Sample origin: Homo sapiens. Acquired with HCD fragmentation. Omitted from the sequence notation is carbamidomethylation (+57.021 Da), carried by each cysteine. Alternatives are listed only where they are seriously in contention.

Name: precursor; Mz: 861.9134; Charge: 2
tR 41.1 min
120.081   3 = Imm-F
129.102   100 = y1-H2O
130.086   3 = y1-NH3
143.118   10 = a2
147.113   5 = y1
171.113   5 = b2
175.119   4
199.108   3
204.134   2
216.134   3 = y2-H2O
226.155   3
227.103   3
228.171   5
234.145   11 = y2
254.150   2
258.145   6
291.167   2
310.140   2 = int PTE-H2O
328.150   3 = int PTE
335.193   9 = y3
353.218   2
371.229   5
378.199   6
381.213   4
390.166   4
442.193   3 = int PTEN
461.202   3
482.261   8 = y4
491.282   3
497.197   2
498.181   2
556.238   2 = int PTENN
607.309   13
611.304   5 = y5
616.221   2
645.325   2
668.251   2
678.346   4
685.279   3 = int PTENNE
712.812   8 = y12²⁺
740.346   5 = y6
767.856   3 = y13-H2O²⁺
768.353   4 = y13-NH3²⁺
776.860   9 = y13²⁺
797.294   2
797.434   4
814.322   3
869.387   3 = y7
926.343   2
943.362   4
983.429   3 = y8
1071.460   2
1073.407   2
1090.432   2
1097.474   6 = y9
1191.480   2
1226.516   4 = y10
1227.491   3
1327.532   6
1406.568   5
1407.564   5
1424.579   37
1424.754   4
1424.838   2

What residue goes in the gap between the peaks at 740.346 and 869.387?
For a gap of 129.041, the match is glutamate (E), with residue mass 129.043.

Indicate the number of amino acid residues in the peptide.
Length: 15 residues.

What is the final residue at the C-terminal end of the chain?
It is lysine (K).

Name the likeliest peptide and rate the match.
AVKPTENNEEEFTSK
Confidence: firm, 99%

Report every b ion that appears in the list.
b2.

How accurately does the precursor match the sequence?
The computed m/z is 861.9127; the error is therefore +0.8 ppm.